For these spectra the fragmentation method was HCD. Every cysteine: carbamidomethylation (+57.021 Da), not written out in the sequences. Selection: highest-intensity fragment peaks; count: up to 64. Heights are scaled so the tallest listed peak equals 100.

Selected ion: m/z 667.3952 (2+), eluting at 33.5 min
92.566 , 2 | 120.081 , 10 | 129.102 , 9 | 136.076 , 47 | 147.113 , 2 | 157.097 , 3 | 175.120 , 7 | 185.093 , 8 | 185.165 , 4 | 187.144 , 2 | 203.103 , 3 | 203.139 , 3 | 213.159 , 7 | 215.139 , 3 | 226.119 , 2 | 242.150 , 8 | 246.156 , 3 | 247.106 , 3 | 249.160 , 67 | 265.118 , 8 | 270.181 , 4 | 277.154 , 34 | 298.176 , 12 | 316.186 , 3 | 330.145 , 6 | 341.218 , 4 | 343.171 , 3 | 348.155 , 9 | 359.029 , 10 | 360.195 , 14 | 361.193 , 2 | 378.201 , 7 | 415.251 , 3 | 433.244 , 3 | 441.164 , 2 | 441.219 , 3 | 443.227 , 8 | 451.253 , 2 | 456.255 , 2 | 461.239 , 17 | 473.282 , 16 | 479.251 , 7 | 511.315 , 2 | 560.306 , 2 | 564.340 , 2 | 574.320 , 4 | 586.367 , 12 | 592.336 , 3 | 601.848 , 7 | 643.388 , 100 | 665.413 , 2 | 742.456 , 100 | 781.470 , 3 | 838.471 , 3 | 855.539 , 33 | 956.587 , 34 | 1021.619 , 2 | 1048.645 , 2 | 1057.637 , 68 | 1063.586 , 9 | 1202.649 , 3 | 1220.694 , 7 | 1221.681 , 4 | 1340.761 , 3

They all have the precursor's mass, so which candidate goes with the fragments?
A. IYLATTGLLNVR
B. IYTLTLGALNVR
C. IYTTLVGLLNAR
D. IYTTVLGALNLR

(C)
b and y ions that find a matching peak: 4 for A, 8 for B, 15 for C and 10 for D.

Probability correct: 0.99
Peak identities: VG-CO internal 129.10 | immonium Y 136.08 | VG internal 157.10 | y1 175.12 | TT-H2O internal 185.09 | LV-CO internal 185.17 | TL-CO internal 187.14 | TT internal 203.10 | LV internal 213.16 | TL internal 215.14 | y2 246.16 | YT-H2O internal 247.11 | a2 249.16 | YT internal 265.12 | LVG internal 270.18 | b2 277.15 | TTL-H2O internal 298.18 | TTL internal 316.19 | LLN internal 341.22 | y3-NH3 343.17 | y3 360.20 | b3 378.20 | TTLV internal 415.25 | a4 451.25 | y4-NH3 456.26 | b4-H2O 461.24 | y4 473.28 | b4 479.25 | a5 564.34 | b5-H2O 574.32 | y5 586.37 | b5 592.34 | y11-H2O++ 601.85 | y6 643.39 | y7 742.46 | y8 855.54 | y9 956.59 | y10 1057.64 | y11 1220.69